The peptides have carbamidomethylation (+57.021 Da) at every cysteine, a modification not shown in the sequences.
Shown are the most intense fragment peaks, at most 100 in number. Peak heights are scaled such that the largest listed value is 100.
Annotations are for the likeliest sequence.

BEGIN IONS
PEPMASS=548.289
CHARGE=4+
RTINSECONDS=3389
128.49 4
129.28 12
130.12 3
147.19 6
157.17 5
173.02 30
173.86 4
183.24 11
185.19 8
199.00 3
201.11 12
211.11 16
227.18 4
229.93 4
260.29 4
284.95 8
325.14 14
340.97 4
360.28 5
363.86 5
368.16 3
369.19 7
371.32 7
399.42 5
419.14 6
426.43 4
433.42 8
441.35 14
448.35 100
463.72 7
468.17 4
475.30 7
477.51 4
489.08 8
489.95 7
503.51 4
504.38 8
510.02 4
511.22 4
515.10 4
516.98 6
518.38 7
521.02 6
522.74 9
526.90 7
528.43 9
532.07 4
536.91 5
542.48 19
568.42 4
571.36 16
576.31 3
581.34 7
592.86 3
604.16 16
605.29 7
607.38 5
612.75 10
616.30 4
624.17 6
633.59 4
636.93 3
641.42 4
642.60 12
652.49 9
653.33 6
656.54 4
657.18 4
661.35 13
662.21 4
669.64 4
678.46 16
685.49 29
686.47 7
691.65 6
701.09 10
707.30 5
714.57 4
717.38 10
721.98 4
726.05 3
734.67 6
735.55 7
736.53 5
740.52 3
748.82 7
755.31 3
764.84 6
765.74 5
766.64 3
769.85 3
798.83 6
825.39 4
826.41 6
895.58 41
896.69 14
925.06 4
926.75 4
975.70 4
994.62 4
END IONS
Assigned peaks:
- 678.46: y6
- 441.35: a5 or y12 3+
- 661.35: y12 2+ or y6-NH3
- 717.38: y7-H2O
- 612.75: y11 2+
- 652.49: y12-H2O 2+
- 581.34: y5
- 369.19: y3
- 735.55: y7
- 641.42: b7
Best match: ALKVGDGLDPETQMGPLVHGR, confident, 99%
Modifications: none
Molecular formula: C94H156N28O30S
Calculated monoisotopic mass: 2189.1263 Da
Share of listed intensity explained: 12%
Bonds covered: 6 of 20
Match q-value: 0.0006
Precursor neutral mass: 2189.127 Da
Order taken from the database: A1-G7, L8-P10, E11-M14, L17-V18, H19-R21

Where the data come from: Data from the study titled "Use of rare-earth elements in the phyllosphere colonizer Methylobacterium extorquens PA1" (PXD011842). Sample source (organism): Methylorubrum extorquens PA1. Experimental condition: strain: PA1; material: bacterial cells; setting: in planta (Arabidopsis thaliana phyllosphere). The digesting enzyme was trypsin. Instrument: Orbitrap Fusion, HCD. Fragment m/z values are accurate only to about 0.5.